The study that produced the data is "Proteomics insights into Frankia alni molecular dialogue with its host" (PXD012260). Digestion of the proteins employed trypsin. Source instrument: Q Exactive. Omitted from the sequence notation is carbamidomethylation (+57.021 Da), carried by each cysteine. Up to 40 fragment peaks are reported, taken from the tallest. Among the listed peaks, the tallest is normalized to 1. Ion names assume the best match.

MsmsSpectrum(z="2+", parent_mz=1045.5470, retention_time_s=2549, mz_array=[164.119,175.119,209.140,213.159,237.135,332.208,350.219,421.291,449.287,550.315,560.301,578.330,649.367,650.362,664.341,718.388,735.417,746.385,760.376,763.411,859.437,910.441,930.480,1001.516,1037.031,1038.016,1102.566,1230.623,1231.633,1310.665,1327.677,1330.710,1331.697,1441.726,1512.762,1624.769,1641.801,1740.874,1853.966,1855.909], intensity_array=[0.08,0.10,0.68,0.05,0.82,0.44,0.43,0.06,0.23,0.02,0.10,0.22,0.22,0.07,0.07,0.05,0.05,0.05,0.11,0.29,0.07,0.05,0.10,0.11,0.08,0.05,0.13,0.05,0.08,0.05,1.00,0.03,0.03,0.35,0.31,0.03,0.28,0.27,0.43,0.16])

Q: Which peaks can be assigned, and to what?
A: y_1 at 175.119; y_6 at 760.376; y_7 at 859.437; y_8 at 930.480; y_9 at 1001.516; y_10 at 1102.566; y_11 at 1230.623; y_12 at 1327.677; y_12^2+ at 664.341; y_13 at 1441.726; y_14 at 1512.762; y_15 at 1641.801; y_16 at 1740.874; y_17 at 1853.966; b_2 at 237.135; b_3 at 350.219; b_4 at 449.287; b_5 at 578.330; b_6 at 649.367; b_7 at 763.411; b_12 at 1231.633; b_13 at 1330.710; y_15-NH3 at 1624.769; b_3-H2O at 332.208; b_7-NH3 at 746.385; a_2 at 209.140; a_4 at 421.291; a_7 at 735.417; prec-NH3^2+ at 1037.031; internal VI at 213.159

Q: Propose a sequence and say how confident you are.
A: HVIVEANPQTAAVAEQWAR
Match probability: 99%

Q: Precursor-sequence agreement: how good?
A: Theoretical m/z 1045.5425; mass error +4.3 ppm.

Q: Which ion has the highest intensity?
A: m/z: 1327.677 | Ion: y_12 | Description: the last 12 residues (PQTAAVAEQWAR), charge 1+

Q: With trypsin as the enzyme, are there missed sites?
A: Count: 0.